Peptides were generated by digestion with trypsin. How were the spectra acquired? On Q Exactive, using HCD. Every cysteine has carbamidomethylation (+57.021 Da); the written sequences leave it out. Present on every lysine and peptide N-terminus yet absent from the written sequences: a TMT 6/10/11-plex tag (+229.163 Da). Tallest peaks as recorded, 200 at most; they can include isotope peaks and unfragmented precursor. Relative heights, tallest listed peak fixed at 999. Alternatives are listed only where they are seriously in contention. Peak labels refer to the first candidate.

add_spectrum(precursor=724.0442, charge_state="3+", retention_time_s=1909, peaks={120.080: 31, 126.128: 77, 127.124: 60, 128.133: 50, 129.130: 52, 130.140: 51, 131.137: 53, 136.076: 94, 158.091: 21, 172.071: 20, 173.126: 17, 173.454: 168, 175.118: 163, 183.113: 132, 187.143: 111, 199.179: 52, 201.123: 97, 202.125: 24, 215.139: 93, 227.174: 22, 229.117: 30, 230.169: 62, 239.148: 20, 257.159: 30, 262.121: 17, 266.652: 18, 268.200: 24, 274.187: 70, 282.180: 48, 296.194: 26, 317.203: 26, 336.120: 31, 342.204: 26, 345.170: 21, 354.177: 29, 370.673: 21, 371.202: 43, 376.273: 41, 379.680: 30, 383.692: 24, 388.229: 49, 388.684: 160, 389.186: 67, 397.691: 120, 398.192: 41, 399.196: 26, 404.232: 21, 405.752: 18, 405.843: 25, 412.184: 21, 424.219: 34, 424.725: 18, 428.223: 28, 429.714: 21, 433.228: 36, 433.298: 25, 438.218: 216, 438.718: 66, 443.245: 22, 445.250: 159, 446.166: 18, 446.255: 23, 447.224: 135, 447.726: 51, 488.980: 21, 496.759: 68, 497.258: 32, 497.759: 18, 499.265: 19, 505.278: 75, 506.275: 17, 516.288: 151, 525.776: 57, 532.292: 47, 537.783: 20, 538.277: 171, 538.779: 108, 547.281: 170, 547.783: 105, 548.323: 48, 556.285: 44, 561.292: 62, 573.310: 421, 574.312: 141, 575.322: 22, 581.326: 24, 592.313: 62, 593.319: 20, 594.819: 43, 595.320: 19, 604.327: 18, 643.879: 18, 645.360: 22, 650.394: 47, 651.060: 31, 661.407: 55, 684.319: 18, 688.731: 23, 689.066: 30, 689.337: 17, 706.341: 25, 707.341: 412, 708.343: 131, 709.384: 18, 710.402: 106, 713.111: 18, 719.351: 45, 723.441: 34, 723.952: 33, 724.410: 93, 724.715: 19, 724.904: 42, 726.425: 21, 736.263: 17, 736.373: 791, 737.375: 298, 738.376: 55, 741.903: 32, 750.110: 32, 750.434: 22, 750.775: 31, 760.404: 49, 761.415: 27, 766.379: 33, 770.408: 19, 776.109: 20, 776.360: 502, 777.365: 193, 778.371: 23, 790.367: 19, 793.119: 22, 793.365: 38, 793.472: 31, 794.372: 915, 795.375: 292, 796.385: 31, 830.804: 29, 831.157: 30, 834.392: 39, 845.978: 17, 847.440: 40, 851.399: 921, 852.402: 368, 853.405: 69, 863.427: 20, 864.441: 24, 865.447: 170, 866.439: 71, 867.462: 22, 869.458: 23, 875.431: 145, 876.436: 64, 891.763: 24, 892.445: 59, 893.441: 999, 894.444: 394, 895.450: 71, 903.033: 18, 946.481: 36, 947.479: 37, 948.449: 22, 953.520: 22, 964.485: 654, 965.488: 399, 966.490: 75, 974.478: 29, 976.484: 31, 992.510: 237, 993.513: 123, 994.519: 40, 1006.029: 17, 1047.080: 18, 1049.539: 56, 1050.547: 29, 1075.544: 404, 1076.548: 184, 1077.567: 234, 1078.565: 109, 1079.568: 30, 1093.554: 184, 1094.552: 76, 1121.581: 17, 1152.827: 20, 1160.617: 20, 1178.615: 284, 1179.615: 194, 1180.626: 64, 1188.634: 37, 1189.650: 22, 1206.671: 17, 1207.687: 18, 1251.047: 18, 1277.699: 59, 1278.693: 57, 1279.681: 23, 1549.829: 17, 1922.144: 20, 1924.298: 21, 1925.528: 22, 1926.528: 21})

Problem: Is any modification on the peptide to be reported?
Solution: Modifications to report: none.

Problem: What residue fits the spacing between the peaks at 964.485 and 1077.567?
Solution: Spacing 113.082 -> leucine or isoleucine (L/I), residue mass 113.084.

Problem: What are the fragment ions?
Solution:
y1	175.118
y2	274.187
y3	388.229
y4	445.250
y5	516.288
y6	573.310
y7	736.373
y8	851.399
y9	964.485
y10	1077.567
y11	1178.615
b1	317.203
b2	404.232
b3	505.278
b4	592.313
b5	707.341
b6	794.372
b7	893.441
b8	992.510
b9	1093.554
y1-NH3	158.091
y2-NH3	257.159
y3-NH3	371.202
y4-NH3	428.223
y5-NH3	499.265
y6-NH3	556.285
y7-NH3	719.351
y9-H2O	946.481
b6-H2O	776.360
b7-H2O	875.431
b9-H2O	1075.544
b10-H2O	1188.634
a6	766.379
a7	865.447
internal GN	172.071
internal VT-H2O	183.113
internal TL-CO	187.143
internal LL-CO	199.179
internal VT	201.123
internal TL	215.139
internal LL	227.174
internal LD	229.117
internal DYG	336.120
internal LLD	342.204
immonium Y	136.076
tag ion	230.169
reporter	126.128
reporter	127.124
reporter	128.133
reporter	129.130
reporter	130.140
reporter	131.137
internal VT iso1	202.125
y4 iso1	446.255
y6 iso1	574.312
b4 iso1	593.319
b5 iso1	708.343
y7 iso1	737.375
y7 iso2	738.376
b6-H2O iso1	777.365
b6-H2O iso2	778.371
b6 iso1	795.375
b6 iso2	796.385
y8 iso1	852.402
y8 iso2	853.405
b7-H2O iso1	876.436
b7 iso1	894.444
b7 iso2	895.450
y9-H2O iso1	947.479
y9 iso1	965.488
y9 iso2	966.490
b8 iso1	993.513
b8 iso2	994.519
b9-H2O iso1	1076.548
y10 iso1	1078.565
y10 iso2	1079.568
b9 iso1	1094.552
y11 iso1	1179.615
y11 iso2	1180.626

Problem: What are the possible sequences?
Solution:
  SSTSDSVVTLLDYGAGNVR, probability 99%